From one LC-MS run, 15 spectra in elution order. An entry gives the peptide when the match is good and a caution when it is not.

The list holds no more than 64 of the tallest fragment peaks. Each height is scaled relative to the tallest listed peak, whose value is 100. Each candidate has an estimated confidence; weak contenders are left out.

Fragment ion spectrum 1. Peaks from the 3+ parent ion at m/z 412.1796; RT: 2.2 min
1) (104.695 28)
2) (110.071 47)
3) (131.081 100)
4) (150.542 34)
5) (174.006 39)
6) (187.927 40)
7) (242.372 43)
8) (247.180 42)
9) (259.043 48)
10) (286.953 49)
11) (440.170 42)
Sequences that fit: no peptide assigned
Neutral mass: 1233.517 Da

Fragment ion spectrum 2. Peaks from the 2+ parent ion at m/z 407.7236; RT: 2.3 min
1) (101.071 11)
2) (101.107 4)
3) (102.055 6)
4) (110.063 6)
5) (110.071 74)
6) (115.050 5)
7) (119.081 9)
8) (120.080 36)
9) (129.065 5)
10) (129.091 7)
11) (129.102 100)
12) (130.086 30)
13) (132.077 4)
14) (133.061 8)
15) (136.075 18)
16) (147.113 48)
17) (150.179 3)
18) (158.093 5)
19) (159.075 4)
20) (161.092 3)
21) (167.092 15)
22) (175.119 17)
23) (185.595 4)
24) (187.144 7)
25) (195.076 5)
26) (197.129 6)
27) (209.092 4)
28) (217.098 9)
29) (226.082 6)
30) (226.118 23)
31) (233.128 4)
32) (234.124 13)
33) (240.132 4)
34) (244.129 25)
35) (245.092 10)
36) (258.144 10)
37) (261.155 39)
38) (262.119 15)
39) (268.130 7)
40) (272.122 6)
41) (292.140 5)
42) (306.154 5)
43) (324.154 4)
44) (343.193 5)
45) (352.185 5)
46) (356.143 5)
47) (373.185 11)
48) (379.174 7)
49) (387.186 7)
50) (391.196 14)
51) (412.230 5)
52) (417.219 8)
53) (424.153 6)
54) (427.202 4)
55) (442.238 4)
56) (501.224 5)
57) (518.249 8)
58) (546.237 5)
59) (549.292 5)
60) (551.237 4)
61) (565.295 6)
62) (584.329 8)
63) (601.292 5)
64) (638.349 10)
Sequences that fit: unknown
Neutral mass: 813.433 Da

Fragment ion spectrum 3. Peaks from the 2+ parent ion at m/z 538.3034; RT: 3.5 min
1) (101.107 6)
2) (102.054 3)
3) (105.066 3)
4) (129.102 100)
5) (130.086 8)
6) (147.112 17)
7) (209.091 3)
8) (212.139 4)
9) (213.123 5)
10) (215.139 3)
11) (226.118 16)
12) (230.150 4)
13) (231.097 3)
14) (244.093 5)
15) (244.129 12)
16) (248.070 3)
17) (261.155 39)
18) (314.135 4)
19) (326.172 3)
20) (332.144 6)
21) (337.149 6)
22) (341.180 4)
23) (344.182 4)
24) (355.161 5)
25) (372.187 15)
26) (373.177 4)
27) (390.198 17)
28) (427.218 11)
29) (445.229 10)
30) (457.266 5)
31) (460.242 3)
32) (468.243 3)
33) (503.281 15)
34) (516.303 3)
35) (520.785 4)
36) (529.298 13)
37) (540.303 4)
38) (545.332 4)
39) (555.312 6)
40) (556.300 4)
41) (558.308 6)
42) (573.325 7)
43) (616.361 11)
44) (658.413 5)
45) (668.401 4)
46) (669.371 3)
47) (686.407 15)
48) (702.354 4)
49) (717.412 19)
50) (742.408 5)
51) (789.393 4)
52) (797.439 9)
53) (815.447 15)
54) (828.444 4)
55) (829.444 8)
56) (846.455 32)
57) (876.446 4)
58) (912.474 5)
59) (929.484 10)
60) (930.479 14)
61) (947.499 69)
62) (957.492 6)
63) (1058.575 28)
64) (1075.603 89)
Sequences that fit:
  KTEVVADSVK - 0.80
Neutral mass: 1074.592 Da
Marked peaks: y1 147.112; y7 717.412; y8 846.455; y9 947.499; b2 230.150; b9 929.484; y1-H2O 129.102; y1-NH3 130.086; y8-H2O 828.444; y9-NH3 930.479; b2-H2O 212.139; b2-NH3 213.123; b3-H2O 341.180; b5-NH3 540.303; b9-NH3 912.474; a1 101.107; precursor-H2O++ 529.298; precursor 1075.603; E immonium 102.054

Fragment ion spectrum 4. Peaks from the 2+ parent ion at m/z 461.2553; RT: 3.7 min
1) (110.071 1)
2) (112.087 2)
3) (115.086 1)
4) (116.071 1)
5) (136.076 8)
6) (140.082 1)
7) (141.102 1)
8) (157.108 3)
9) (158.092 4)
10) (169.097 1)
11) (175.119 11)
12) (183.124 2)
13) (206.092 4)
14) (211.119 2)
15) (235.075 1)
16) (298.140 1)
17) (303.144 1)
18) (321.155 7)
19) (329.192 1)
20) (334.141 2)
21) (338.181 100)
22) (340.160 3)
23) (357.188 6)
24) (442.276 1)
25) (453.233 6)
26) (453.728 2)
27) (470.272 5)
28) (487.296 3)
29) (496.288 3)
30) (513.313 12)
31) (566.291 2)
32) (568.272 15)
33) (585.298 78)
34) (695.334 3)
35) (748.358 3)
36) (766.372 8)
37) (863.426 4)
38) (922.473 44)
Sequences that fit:
  RAERAYR - 0.50
Neutral mass: 920.496 Da
Marked peaks: y1 175.119; y2 338.181; b3 357.188; y1-H2O 157.108; y1-NH3 158.092; y2-NH3 321.155; b2-NH3 211.119; b3-NH3 340.160; a3 329.192; R-NH3 immonium 112.087; Y immonium 136.076

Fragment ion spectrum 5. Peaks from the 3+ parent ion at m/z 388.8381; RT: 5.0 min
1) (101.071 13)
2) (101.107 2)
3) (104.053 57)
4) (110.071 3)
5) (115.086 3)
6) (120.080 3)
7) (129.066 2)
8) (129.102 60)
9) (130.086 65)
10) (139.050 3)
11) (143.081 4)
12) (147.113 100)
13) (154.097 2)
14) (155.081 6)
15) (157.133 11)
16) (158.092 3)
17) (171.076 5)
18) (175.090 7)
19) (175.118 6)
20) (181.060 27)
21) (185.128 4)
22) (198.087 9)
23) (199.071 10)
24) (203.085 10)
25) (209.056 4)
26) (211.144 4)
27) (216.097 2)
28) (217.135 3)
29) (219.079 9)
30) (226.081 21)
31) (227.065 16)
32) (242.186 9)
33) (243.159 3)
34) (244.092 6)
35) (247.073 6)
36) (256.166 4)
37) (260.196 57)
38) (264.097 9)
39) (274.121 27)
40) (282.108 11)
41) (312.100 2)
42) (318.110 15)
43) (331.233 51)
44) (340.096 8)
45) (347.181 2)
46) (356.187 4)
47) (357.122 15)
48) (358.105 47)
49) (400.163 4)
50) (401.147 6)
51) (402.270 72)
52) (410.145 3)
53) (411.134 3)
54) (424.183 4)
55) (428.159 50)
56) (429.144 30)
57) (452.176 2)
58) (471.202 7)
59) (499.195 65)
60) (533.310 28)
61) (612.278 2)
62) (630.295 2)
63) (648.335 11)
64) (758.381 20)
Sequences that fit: unassigned
Neutral mass: 1163.492 Da

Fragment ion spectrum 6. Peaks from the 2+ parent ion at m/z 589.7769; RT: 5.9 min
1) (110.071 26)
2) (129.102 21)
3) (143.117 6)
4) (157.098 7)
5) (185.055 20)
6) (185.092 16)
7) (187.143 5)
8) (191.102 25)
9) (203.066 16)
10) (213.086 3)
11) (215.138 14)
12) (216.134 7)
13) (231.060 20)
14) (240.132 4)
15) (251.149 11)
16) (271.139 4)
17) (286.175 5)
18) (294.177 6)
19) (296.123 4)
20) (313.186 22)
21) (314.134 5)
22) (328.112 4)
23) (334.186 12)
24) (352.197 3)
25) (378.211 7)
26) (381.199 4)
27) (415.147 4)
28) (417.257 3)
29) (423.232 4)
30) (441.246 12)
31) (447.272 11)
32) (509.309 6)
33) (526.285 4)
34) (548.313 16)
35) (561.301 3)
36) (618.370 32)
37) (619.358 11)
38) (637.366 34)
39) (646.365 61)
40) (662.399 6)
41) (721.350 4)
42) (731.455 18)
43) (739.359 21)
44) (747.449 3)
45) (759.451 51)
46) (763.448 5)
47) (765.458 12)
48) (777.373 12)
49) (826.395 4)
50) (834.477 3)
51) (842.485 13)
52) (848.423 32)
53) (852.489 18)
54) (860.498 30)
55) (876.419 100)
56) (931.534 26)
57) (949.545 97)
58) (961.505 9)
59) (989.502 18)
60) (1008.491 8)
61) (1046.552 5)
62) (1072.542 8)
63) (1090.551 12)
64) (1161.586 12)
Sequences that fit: not identified
Neutral mass: 1177.539 Da

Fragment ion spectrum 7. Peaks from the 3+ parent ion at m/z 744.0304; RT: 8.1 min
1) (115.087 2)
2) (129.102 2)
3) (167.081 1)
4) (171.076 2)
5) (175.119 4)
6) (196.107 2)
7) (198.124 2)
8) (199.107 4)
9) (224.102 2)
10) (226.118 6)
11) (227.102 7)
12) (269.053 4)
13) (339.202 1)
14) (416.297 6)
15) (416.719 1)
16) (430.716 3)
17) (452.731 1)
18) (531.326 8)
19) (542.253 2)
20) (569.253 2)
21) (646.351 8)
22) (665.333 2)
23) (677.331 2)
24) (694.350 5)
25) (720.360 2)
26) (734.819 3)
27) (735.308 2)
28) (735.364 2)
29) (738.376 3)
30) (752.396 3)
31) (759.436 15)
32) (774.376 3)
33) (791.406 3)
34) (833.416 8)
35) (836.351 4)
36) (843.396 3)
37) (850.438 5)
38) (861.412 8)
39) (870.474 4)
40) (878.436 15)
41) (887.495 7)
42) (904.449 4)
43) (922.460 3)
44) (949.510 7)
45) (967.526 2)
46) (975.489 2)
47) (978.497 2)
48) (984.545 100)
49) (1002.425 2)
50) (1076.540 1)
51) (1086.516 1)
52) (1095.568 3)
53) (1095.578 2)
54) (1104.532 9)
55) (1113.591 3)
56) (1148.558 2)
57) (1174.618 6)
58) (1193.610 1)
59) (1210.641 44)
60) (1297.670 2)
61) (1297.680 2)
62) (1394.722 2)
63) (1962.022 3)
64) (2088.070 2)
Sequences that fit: unassigned
Neutral mass: 2229.069 Da

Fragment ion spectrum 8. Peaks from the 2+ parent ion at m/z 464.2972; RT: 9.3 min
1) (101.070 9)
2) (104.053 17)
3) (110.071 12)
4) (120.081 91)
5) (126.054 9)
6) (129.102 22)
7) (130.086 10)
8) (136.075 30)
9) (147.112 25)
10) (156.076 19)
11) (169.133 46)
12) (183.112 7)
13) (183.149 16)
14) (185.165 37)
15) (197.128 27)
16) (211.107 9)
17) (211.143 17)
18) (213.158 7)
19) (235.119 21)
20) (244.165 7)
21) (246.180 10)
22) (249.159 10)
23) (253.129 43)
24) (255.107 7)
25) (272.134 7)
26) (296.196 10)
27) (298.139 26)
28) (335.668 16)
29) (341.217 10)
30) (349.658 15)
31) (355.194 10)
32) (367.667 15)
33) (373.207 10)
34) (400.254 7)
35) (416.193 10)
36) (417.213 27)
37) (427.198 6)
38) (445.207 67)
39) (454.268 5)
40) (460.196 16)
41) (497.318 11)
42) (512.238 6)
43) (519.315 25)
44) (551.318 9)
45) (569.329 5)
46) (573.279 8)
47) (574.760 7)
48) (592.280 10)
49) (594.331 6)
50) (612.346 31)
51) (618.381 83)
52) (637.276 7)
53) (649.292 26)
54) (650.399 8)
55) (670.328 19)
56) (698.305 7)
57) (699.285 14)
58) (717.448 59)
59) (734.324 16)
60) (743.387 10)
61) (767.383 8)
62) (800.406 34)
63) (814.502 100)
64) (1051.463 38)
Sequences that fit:
  LPVVSSVVK - 0.95
PTMs: none
Calculated monoisotopic mass: 926.5801 Da
Neutral mass: 926.580 Da
Residues whose order the peaks leave open: S5-V7
Marked peaks: y1 147.112; y2 246.180; y5 519.315; y6 618.381; y7 717.448; y8 814.502; b2 211.143; y1-H2O 129.102; y1-NH3 130.086; a2 183.149; internal PVV 296.196; internal VVSS 373.207; internal PVVSSV 569.329

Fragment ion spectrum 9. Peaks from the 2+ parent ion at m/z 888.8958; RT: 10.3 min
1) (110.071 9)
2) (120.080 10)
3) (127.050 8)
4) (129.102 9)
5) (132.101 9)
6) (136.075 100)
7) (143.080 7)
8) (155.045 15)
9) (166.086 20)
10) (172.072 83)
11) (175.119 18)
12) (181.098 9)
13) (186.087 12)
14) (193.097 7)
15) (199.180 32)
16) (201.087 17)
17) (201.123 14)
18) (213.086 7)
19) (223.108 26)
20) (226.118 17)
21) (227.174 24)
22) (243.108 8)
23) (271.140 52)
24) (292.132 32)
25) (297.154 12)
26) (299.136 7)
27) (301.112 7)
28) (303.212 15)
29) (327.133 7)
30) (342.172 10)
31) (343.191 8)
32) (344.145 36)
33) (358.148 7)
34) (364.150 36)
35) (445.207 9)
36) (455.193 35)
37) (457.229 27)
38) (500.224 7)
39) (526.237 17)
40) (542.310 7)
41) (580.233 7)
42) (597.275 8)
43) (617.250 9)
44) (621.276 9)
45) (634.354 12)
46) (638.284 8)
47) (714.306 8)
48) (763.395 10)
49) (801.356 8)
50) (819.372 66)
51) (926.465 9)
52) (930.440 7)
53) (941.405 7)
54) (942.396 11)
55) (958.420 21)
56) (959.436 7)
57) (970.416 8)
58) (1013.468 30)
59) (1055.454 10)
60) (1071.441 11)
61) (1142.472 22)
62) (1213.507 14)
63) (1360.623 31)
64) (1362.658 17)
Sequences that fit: no reliable match
Neutral mass: 1775.777 Da

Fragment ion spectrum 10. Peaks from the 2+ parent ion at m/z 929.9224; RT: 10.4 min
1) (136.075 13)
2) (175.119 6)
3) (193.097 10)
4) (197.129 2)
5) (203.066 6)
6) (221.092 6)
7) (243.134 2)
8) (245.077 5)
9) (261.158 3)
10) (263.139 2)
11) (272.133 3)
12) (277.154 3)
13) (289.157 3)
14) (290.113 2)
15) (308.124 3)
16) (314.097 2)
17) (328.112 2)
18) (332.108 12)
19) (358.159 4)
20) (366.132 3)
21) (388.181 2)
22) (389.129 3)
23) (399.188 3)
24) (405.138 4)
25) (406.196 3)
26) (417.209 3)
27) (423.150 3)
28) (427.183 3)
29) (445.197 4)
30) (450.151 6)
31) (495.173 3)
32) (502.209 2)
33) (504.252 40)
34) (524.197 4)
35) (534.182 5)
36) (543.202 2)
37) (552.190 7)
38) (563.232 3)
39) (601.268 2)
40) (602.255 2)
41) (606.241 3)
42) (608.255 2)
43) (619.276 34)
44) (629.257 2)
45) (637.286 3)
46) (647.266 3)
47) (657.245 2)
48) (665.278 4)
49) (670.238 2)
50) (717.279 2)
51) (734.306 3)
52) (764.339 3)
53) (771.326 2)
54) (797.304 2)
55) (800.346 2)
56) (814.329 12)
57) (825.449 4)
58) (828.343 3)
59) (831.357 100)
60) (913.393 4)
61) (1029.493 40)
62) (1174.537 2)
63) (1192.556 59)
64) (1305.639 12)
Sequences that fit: none found
Neutral mass: 1857.830 Da

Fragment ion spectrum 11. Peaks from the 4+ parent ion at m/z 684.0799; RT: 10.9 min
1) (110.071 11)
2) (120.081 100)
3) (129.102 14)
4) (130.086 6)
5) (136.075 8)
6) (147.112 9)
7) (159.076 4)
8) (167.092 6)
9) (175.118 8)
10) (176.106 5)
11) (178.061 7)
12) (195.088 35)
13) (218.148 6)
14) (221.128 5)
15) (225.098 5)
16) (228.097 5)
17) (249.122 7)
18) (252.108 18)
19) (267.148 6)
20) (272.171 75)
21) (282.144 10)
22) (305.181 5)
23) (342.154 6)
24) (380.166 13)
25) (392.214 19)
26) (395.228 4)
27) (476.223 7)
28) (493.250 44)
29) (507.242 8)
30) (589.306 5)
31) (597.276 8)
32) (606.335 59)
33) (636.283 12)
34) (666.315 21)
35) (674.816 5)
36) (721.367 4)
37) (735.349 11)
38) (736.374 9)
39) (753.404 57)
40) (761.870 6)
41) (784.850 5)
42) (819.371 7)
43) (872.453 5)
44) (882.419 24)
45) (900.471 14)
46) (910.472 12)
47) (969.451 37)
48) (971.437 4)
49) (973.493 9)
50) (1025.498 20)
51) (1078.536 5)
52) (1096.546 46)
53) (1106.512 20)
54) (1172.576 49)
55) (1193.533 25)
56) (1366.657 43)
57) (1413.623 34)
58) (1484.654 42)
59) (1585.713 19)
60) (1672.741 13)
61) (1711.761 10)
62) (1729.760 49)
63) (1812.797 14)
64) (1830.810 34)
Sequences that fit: unassigned
Neutral mass: 2732.290 Da

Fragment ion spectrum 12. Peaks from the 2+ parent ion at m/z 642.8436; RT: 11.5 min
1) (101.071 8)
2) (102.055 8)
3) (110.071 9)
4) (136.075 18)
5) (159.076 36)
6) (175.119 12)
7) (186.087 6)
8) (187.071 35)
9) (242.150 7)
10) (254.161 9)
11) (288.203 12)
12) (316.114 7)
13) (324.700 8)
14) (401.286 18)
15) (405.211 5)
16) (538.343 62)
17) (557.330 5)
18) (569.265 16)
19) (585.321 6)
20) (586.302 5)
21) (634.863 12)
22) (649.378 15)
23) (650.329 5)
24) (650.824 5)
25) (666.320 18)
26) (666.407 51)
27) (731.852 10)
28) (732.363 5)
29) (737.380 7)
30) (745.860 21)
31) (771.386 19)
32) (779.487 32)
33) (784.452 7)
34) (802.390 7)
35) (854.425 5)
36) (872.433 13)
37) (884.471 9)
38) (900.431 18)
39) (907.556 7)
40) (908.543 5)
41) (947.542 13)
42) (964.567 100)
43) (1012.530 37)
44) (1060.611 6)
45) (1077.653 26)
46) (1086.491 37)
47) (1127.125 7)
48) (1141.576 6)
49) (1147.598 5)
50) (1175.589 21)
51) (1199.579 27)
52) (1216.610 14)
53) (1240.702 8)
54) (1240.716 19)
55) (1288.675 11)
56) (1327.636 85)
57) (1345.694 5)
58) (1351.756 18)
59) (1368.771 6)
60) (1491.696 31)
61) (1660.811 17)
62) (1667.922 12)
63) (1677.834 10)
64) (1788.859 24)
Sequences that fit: no peptide assigned
Neutral mass: 1283.673 Da

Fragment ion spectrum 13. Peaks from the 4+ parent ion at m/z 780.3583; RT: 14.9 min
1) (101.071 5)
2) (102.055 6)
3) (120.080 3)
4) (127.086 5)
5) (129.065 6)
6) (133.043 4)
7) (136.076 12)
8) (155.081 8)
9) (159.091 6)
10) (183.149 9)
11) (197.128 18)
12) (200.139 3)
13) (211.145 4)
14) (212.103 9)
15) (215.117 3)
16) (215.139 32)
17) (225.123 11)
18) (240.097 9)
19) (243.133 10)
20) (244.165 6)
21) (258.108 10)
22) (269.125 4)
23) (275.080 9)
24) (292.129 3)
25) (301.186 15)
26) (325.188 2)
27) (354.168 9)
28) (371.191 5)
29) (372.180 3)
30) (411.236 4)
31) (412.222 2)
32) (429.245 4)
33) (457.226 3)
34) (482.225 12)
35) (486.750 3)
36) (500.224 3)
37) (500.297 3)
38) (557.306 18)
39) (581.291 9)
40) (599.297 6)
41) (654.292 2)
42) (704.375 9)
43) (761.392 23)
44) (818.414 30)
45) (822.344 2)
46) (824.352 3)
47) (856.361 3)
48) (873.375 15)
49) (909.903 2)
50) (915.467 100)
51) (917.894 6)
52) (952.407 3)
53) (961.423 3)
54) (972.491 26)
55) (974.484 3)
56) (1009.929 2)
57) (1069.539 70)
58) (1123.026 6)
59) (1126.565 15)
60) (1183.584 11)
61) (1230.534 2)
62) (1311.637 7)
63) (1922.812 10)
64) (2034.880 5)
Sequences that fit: unassigned
Neutral mass: 3117.404 Da

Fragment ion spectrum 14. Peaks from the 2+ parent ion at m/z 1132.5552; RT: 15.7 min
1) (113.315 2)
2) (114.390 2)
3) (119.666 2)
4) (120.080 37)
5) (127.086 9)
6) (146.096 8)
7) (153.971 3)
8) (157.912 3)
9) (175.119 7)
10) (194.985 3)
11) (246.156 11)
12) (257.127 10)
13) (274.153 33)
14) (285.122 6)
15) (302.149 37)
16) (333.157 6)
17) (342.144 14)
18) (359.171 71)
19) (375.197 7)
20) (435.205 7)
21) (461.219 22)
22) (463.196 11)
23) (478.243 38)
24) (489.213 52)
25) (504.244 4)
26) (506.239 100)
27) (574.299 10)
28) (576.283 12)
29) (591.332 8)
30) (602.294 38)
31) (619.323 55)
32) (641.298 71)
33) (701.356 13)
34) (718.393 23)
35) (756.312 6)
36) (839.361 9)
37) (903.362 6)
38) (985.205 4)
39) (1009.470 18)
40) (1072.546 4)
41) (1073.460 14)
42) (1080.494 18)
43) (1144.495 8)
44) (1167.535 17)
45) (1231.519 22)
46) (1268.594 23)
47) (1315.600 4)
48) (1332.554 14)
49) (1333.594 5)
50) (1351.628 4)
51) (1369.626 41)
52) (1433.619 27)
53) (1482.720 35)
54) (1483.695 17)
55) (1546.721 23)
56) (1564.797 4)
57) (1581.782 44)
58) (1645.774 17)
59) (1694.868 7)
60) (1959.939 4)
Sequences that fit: unknown
Neutral mass: 2263.096 Da

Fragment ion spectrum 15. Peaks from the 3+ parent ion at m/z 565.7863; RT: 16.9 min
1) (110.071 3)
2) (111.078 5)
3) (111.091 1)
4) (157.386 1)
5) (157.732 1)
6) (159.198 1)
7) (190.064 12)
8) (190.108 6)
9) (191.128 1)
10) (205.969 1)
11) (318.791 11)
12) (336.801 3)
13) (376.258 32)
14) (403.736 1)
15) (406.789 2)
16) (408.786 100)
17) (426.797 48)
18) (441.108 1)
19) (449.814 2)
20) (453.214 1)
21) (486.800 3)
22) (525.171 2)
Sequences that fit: unassigned
Neutral mass: 1694.337 Da

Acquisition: Cell line proteomes, likely fractionated for deep coverage and in part stable isotope labelled; LC-MS/MS on Orbitrap Fusion Lumos; reprocessed with MaxQuant. Digestion of the proteins employed trypsin. Measured on Orbitrap Fusion Lumos.